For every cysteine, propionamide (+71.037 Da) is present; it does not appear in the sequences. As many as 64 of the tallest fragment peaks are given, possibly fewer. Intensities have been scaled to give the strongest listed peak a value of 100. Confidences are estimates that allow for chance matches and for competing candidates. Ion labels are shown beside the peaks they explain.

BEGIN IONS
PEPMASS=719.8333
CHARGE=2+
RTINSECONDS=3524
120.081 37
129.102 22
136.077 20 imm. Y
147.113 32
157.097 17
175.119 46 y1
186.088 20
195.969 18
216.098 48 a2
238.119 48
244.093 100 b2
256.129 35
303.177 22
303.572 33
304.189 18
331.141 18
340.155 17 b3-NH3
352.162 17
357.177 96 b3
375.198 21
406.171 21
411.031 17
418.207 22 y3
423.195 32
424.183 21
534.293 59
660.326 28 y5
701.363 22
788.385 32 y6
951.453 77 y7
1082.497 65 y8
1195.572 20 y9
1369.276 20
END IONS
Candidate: NELMYQLEQDR
Certainty: 0.99
Modifications: none; Monoisotopic mass: 1437.6558 Da; Mass error: -2.6 ppm; Protein match: ATP-dependent RNA helicase A (DHX9, Q28141); Position in protein: 363-373; Precursor neutral mass: 1437.652 Da

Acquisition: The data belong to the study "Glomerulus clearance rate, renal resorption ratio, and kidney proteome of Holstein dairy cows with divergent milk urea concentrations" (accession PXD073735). The sample was sourced from Bos taurus. Recorded for this sample: strain: German Holstein; material: kidney cortex and medulla; medium: total mixed ration, 15% crude protein. The proteins underwent trypsin digestion. Data acquired on Q Exactive HF.